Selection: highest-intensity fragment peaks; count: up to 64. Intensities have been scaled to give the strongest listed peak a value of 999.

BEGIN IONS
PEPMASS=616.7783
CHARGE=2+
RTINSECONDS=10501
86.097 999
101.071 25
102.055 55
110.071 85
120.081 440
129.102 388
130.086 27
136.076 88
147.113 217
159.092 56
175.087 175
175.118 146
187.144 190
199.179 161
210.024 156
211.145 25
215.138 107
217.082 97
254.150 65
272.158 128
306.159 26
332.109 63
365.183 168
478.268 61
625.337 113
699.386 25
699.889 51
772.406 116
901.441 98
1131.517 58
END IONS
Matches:
- TN[Deamidated]DEFFLSMK (confidence 0.99)
Calculated monoisotopic mass: 1231.5431 Da
Bonds covered: 7 of 9
Protein match: Transcription termination factor Rho (rho, Q88CG7)
Neutral mass: 1231.542 Da
Residues whose order the peaks leave open: T1-N2, S8-M9
Fragment matches:
86.097 L/I immonium
102.055 E immonium
120.081 F immonium
129.102 y1-H2O
130.086 y1-NH3
147.113 y1
217.082 b2
332.109 b3
365.183 y3
478.268 y4
625.337 y5
772.406 y6
901.441 y7

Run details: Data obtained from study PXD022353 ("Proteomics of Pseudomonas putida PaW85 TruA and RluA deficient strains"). The sample was sourced from Pseudomonas putida KT2440. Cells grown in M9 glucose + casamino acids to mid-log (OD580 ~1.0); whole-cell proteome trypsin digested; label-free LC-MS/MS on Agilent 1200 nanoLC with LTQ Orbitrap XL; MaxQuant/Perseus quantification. The sample: strain: PaW85 (KT2440 isogenic); material: whole cells; genotype: wild type; medium: M9 glucose + casamino acids; time: mid-log phase. Cleavage enzyme: trypsin. MS used: LTQ Orbitrap XL.